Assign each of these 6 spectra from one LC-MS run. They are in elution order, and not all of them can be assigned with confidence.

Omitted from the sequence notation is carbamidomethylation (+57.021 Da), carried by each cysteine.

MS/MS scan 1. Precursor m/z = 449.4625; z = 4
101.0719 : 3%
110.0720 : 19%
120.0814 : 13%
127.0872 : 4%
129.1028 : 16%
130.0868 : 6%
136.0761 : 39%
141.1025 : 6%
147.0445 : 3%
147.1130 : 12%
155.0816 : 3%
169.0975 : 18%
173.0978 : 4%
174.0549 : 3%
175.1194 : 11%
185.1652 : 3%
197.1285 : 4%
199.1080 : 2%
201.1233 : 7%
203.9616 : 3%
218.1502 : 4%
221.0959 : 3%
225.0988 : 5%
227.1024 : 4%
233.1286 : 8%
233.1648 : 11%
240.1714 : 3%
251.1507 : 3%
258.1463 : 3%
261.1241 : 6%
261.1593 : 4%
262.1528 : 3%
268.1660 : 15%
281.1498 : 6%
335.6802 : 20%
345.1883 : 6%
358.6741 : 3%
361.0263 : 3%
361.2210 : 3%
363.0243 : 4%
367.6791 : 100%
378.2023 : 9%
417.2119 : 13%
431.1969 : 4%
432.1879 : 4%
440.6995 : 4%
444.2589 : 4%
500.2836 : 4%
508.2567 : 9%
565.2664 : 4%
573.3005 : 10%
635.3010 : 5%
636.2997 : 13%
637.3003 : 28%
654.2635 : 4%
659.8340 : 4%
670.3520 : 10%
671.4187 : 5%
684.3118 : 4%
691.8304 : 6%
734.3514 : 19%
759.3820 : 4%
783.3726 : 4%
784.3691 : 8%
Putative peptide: TSSHPEM[Oxidation]LHGMAPQQK [75%]; else TSSHPEMLHGM[Oxidation]APQQK [10%]
Same sequence; the site is what is uncertain.
Protein match: Muscular LMNA-interacting protein (MLIP, Q5VWP3)
Taxon: Homo sapiens
Interpreted peaks under the best match: 147.1130 (y1); 500.2836 (y4); 759.3820 (y7); 691.8304 (y12++); 565.2664 (y15+++); 129.1028 (y1-H2O); 130.0868 (y1-NH3); 258.1463 (y2-NH3); 659.8340 (y12-CH4SO++); 101.0719 (Q immonium); 110.0720 (H immonium)

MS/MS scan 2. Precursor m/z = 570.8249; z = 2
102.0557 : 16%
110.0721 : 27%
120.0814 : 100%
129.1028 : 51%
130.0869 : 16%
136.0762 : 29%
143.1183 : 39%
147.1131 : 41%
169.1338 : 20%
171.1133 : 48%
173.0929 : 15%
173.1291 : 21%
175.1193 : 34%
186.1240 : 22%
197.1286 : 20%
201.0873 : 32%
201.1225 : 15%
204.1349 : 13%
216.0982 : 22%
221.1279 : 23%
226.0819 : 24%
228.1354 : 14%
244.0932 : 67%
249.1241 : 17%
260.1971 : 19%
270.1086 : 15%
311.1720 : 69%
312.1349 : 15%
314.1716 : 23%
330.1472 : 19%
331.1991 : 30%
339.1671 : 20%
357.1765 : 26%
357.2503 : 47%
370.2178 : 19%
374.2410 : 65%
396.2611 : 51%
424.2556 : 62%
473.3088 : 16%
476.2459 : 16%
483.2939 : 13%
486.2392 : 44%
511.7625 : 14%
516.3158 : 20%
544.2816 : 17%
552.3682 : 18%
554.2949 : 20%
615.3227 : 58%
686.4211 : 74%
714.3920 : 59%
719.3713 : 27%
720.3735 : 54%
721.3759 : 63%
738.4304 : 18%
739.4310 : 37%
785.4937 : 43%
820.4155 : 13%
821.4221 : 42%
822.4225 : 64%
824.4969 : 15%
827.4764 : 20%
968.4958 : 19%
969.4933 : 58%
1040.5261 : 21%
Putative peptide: EALLVANGTPR [90%]
Error: +4.7 ppm
Share of listed intensity explained: 13%
Protein match: Aldehyde dehydrogenase family 16 member A1 (ALDH16A1, Q8IZ83)
Taxon: Homo sapiens
Residues whose order the peaks leave open: E1-A2, N7-P10
Interpreted peaks: 175.1193 (y1); 544.2816 (y5); 615.3227 (y6); 714.3920 (y7); 827.4764 (y8); 201.0873 (b2); 314.1716 (b3); 102.0557 (a1); 173.0929 (a2)

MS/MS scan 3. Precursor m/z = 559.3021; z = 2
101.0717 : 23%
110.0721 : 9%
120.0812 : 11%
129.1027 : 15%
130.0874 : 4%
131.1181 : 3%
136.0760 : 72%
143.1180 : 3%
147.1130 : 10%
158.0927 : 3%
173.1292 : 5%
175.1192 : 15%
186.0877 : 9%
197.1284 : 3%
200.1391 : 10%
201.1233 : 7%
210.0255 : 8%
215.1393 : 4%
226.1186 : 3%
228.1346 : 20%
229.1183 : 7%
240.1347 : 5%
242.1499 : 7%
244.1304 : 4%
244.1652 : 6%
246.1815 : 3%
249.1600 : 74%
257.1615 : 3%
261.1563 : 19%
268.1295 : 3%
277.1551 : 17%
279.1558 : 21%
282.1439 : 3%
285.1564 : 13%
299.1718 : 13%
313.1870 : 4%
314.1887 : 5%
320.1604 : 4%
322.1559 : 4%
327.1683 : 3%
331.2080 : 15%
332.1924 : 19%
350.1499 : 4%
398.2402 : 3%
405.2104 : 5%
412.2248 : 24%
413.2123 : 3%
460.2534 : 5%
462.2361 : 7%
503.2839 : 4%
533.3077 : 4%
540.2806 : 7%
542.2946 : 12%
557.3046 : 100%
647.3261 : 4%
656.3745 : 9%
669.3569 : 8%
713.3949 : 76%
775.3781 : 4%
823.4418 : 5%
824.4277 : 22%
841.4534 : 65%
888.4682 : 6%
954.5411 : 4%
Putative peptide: YLQGVPEGVR [99%]
Error: -2.8 ppm
Share of listed intensity explained: 71%
Protein match: Iron-sulfur cluster assembly factor IBA57, mitochondrial (IBA57, Q5T440)
Taxon: Homo sapiens
Residues whose order the peaks leave open: G8-V9
Interpreted peaks: 175.1192 (y1); 331.2080 (y3); 460.2534 (y4); 557.3046 (y5); 279.1558 (y5++); 656.3745 (y6); 713.3949 (y7); 841.4534 (y8); 954.5411 (y9); 277.1551 (b2); 405.2104 (b3); 462.2361 (b4); 158.0927 (y1-NH3); 257.1615 (y2-NH3); 540.2806 (y5-NH3); 823.4418 (y8-H2O); 824.4277 (y8-NH3); 412.2248 (y8-H2O++); 249.1600 (a2); 186.0877 (int. QG); 197.1284 (int. VP); 242.1499 (int. LQ); 285.1564 (int. QGV); 299.1718 (int. LQG); 398.2402 (int. LQGV); 101.0717 (Q immonium); 136.0760 (Y immonium)

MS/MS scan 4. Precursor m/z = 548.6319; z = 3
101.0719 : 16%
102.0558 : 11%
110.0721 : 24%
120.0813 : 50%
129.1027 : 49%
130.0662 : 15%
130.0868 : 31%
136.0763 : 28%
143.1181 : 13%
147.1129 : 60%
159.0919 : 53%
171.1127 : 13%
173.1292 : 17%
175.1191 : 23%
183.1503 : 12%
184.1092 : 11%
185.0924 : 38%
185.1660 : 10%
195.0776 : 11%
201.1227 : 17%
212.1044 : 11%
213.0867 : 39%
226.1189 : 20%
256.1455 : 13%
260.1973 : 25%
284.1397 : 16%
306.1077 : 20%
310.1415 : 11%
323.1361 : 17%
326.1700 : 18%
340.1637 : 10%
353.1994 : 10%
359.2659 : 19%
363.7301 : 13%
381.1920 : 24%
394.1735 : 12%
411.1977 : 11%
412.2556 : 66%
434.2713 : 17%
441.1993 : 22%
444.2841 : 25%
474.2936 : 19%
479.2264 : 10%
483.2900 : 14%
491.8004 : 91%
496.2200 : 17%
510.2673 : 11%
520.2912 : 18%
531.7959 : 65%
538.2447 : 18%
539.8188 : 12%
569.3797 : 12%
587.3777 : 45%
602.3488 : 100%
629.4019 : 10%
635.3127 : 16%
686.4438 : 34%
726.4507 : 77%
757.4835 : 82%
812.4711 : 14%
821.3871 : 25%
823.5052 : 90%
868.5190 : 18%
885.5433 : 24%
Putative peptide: DPIDPPWPPGKPTVK [99%]
Error: +1.2 ppm
Share of listed intensity explained: 50%
Protein match: Titin (TTN, Q8WZ42)
Taxon: Homo sapiens
Residues whose order the peaks leave open: D1-P2, G10-K11, P12-V14
Interpreted peaks: 147.1129 (y1); 444.2841 (y4); 629.4019 (y6); 726.4507 (y7); 363.7301 (y7++); 823.5052 (y8); 412.2556 (y8++); 602.3488 (y11++); 213.0867 (b2); 326.1700 (b3); 441.1993 (b4); 538.2447 (b5); 635.3127 (b6); 821.3871 (b7); 129.1027 (y1-H2O); 130.0868 (y1-NH3); 195.0776 (b2-H2O); 185.0924 (a2); 173.1292 (int. TV-CO); 201.1227 (int. TV); 256.1455 (int. PW-CO); 284.1397 (int. PW); 310.1415 (int. DPP); 381.1920 (int. PPW); 496.2200 (int. DPPW); 159.0919 (W immonium)
Likely co-fragmented peptide: NPQAVLDVLK (2+), giving 212.1044 (b2); 260.1973 (y2); 340.1637 (b3); 359.2659 (y3); 411.1977 (b4); 474.2936 (y4); 510.2673 (b5); 587.3777 (y5); 686.4438 (y6); 757.4835 (y7); 885.5433 (y8)

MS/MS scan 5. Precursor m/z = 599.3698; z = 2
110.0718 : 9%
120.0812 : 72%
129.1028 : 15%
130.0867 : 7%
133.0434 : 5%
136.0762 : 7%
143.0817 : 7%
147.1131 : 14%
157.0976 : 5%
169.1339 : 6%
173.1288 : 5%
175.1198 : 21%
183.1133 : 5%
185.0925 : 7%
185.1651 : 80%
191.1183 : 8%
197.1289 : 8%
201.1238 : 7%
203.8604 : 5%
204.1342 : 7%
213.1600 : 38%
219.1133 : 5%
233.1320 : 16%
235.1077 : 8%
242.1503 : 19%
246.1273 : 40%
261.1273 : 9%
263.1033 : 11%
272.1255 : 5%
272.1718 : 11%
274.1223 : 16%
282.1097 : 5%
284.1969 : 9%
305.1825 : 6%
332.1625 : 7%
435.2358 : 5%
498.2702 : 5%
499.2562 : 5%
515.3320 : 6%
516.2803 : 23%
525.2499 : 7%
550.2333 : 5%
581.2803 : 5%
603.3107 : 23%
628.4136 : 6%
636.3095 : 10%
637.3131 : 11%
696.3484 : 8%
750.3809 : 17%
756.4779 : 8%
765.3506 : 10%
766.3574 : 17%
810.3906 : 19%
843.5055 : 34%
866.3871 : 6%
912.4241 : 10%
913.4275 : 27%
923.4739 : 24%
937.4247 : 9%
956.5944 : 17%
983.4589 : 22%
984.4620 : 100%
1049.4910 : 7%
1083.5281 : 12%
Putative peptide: AAVISQLQVLR [90%]
Error: +0.8 ppm
Share of listed intensity explained: 12%
Protein match: Long-chain fatty acid transport protein 6 (SLC27A6, Q9Y2P4)
Taxon: Homo sapiens
Residues whose order the peaks leave open: Q8-L10
Interpreted peaks: 175.1198 (y1); 515.3320 (y4); 628.4136 (y5); 756.4779 (y6); 843.5055 (y7); 956.5944 (y8); 143.0817 (b2); 242.1503 (b3)
Likely co-fragmented peptide: IVAFENAFER (2+), giving 213.1600 (b2); 284.1969 (b3); 636.3095 (y5); 765.3506 (y6); 912.4241 (y7); 983.4589 (y8)

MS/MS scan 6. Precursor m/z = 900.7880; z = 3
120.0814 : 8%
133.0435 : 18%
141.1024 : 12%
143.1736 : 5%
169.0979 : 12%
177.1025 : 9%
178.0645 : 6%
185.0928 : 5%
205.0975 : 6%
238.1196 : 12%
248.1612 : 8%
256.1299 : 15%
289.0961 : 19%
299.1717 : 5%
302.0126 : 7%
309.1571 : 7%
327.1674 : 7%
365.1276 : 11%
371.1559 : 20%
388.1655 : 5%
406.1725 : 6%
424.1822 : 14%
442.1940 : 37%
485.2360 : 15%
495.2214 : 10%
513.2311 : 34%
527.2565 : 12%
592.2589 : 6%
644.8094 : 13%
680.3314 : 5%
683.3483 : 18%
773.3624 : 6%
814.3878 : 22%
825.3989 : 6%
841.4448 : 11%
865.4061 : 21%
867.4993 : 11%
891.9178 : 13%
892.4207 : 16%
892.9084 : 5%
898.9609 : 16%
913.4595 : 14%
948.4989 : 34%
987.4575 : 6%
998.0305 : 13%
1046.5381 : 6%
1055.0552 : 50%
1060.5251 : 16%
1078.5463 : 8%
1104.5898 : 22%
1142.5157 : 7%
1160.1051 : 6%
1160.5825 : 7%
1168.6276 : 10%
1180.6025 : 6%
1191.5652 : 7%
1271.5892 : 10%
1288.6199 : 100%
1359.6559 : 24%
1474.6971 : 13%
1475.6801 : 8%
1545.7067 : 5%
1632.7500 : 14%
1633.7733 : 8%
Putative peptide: GFCQVNVVDRPGPPVGPVSFDEVTK [90%]
Error: +1.6 ppm
Share of listed intensity explained: 31%
Protein match: Titin (TTN, Q8WZ42)
Taxon: Homo sapiens
Residues whose order the peaks leave open: G1-F2, R10-V15, G16-V18, S19-V23, T24-K25
Interpreted peaks: 248.1612 (y2); 825.3989 (y7); 1078.5463 (y10); 841.4448 (y16++); 898.9609 (y17++); 948.4989 (y18++); 998.0305 (y19++); 1055.0552 (y20++); 1104.5898 (y21++); 1168.6276 (y22++); 205.0975 (b2); 365.1276 (b3); 592.2589 (b5); 1060.5251 (y10-H2O); 1160.5825 (y11-NH3); 1160.1051 (y22-NH3++); 1046.5381 (b20-H2O++); 177.1025 (a2); 388.1655 (int. CQV); 120.0814 (F immonium); 133.0435 (C(cam) immonium)

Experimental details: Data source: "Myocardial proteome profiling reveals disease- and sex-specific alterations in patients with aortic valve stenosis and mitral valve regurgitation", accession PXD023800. organism=Homo sapiens. SDS lysis, bead homogenisation, SP3 clean-up, trypsin/LysC digestion, StageTips; pooled peptide reference; nanoLC C18 200-min gradient; Q Exactive HF-X Top20 DDA (reference) or Orbitrap Fusion (individual samples); label-free. Sample details: run type: pooled QC; method: Q Exactive HF-X, label-free data-dependent acquisition, unfractionated. The digesting enzyme was trypsin. Tandem mass spectra were obtained by HCD.